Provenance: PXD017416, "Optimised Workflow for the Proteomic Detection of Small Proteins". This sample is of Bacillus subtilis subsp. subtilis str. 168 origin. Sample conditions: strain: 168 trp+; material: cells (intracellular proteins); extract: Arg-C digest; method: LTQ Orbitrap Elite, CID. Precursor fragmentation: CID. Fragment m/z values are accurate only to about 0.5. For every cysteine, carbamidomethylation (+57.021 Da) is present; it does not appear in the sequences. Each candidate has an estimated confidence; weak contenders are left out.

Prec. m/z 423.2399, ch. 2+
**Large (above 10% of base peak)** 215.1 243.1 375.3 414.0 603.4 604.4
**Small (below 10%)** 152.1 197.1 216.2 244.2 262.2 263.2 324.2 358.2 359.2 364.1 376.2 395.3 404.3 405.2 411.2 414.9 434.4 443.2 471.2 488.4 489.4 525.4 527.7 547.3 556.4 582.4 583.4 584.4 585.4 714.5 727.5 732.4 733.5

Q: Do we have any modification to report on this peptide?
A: No.

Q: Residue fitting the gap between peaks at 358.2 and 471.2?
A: They sit 113.0 apart, and that matches leucine or isoleucine (L/I) (residue mass 113.1).

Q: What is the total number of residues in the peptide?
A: Residues: 7.

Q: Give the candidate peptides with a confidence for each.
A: LEDIISR (99%)

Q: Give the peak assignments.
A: 215.1 a2 | 243.1 b2 | 262.2 y2 | 358.2 b3 | 359.2 b3 M+1 | 375.3 y3 | 376.2 y3 M+1 | 414.0 precursor-H2O^2+ | 443.2 a4 | 471.2 b4 | 488.4 y4 | 489.4 y4 M+1 | 584.4 b5 | 603.4 y5 | 604.4 y5 M+1 | 732.4 y6 | 733.5 y6 M+1

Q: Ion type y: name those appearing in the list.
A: y2, y3, y4, y5 and y6.